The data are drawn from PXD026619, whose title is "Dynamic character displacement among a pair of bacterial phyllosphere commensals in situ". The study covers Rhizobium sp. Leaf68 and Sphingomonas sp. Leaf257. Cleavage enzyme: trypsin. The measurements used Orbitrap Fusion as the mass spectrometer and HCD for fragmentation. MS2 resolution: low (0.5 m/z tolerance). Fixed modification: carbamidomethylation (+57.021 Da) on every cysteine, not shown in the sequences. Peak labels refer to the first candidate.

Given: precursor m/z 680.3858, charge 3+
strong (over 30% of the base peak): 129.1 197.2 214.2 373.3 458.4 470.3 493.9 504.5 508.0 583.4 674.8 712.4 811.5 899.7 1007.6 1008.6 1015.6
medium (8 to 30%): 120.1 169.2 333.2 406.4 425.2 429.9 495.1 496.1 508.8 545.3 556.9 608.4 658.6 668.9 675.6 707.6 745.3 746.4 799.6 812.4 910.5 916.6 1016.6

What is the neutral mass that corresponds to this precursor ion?
A neutral mass of 2038.136 Da follows from (m/z − 1.00728) × 3.

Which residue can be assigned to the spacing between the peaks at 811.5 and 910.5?
The spacing comes out at 99.0. That corresponds to valine (V), residue mass 99.1.

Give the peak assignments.
333.2: y3+ | 470.3: y4+ | 583.4: y5+ | 712.4: y6+ | 811.5: y7+ | 406.4: y7++ | 910.5: y8+ | 1007.6: y9+ | 504.5: y9++ | 707.6: y13++ | 799.6: y15++ | 899.7: y17++ | 425.2: b4-NH3+ | 608.4: b6-H2O+ | 746.4: b7-NH3+ | 916.6: b9-NH3+ | 458.4: b9-H2O++ | 508.0: b10-H2O++ | 214.2: a2+ or y2-H2O+ | 674.8: precursor-H2O+++ | 812.4: y7+ M+1 | 1008.6: y9+ M+1

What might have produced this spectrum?
- QIEAALHLGVPVVELHTGR: 99%

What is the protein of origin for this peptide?
Pyridoxine 5'-phosphate synthase (pdxJ, A0A7Y7QYE7, Sphingomonas sanguinis), residues 141 to 159.

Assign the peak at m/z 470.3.
The annotation at m/z 470.3 is y4+, which stands for the last 4 residues (HTGR), charge 1+.

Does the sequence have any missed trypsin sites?
Zero.